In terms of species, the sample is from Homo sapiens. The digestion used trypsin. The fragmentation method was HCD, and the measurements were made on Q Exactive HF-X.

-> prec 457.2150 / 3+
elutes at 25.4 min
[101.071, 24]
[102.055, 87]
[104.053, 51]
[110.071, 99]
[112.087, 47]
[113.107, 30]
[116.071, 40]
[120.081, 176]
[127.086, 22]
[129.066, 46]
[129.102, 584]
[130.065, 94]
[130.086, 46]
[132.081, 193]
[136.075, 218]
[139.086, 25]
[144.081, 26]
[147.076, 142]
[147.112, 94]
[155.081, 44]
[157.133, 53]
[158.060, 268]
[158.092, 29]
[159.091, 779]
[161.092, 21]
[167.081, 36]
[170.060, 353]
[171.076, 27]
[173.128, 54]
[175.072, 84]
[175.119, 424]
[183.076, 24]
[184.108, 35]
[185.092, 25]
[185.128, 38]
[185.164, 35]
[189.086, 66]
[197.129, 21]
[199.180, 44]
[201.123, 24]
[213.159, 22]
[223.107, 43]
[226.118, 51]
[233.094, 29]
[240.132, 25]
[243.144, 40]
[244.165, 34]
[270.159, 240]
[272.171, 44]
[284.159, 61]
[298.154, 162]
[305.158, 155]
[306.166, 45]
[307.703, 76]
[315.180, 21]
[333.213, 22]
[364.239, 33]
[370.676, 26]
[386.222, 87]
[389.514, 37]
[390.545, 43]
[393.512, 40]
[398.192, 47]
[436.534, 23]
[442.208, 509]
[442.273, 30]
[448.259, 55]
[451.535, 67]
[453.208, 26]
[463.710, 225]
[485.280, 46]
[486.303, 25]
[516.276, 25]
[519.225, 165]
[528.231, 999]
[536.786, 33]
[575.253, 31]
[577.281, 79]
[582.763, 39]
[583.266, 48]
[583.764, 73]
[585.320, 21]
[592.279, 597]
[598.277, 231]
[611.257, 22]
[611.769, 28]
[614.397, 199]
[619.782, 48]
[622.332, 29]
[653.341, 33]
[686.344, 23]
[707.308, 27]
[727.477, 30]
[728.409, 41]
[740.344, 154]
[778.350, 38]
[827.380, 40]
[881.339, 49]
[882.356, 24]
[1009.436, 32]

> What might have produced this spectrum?
WKEMADRYDR
Chance of being right: 99%

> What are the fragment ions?
y1 (175.119); y3 (453.208); y4^2 (305.158); y6^2 (398.192); y7^2 (463.710); y8^2 (528.231); y9^2 (592.279); b2 (315.180); b2^2 (158.092); y5-NH3 (707.308); y6-NH3 (778.350); y8-H2O^2 (519.225); y9-NH3^2 (583.764); b2-NH3 (298.154); p-NH3^3 (451.535); imm E (102.055); imm M (104.053); imm R-NH3 (112.087); imm Y (136.075); imm W (159.091)